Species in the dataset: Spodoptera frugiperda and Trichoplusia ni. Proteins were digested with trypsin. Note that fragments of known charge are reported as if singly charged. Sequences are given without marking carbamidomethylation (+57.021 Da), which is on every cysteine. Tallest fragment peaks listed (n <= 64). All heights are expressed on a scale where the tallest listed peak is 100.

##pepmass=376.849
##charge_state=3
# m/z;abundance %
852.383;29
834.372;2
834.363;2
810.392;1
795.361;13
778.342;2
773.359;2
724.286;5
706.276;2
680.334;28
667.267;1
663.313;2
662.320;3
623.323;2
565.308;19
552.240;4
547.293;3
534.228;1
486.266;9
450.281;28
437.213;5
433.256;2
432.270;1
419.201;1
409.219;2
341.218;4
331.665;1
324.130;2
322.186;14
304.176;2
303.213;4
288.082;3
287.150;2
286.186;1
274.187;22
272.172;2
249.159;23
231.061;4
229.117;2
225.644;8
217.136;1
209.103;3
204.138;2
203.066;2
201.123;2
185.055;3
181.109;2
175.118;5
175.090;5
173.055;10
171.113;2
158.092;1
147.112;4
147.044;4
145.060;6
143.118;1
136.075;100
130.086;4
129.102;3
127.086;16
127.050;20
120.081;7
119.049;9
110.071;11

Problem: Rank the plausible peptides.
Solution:
- YIGDDDFRK	99%

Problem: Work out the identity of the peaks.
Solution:
y1	147.112
y2	303.213
y3	450.281
y3++	225.644
y4	565.308
y5	680.334
y6	795.361
y7	852.383
y1-H2O	129.102
y1-NH3	130.086
y2-NH3	286.186
y3-H2O	432.270
y3-NH3	433.256
y4-H2O	547.293
y5-H2O	662.320
y5-NH3	663.313
y5-H2O++	331.665
y7-H2O	834.372
a2	249.159
int(IG-CO)	143.118
int(GD-CO)	145.060
int(IG)	171.113
int(GD)	173.055
int(DD-CO)	203.066
int(DD)	231.061
int(GDD)	288.082
int(FR)	304.176
int(DFR)	419.201
int(DDFR)	534.228
F immonium	120.081
Y immonium	136.075

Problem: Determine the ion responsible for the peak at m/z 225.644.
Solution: m/z 225.644 is assigned as y3++, that is, the last 3 residues (FRK), charge 2+.

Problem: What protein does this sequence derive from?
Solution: Aminopeptidase (LOC118272319, A0A9R0DLI3, Spodoptera frugiperda), residues 490 to 498; the same sequence is also encoded elsewhere (other genes: 2).